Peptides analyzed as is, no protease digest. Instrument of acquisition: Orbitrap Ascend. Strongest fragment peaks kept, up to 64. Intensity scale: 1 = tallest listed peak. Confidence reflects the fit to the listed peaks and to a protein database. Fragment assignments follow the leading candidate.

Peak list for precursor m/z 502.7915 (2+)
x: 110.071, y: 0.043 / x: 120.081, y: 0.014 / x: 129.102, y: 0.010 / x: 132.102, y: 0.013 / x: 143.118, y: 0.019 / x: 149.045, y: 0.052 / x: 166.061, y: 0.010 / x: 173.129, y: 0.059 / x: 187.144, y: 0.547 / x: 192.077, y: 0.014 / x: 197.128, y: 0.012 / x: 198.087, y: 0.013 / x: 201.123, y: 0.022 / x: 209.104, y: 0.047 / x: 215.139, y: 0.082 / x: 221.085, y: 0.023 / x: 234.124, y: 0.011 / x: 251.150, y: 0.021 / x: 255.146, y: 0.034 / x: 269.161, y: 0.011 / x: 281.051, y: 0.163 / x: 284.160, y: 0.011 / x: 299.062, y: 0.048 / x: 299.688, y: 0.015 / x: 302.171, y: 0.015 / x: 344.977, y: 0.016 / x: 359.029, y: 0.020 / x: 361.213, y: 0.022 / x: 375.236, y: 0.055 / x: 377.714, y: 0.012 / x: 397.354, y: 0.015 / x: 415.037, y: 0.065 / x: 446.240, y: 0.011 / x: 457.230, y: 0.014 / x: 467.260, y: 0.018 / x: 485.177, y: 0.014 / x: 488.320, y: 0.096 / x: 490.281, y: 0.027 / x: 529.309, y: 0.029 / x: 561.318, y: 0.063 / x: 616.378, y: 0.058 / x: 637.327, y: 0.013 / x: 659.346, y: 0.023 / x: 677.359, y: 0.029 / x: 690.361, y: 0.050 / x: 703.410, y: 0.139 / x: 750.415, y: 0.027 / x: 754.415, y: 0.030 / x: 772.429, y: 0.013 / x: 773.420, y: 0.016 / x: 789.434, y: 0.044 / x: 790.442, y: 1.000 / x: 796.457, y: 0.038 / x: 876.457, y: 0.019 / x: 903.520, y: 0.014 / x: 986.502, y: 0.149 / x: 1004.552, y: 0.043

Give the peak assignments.
132.10 y1, 173.13 internal-LS-CO, 187.14 a2, 197.13 b2-H2O, 201.12 internal-LS, 215.14 b2, 284.16 b3-H2O, 299.69 y5-H2O^2, 302.17 b3, 375.24 y3, 488.32 y4, 616.38 y5, 703.41 y6, 772.43 y7-H2O, 773.42 y7-NH3, 790.44 y7, 903.52 y8

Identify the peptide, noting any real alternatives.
{"TLSSQISRL": 0.99}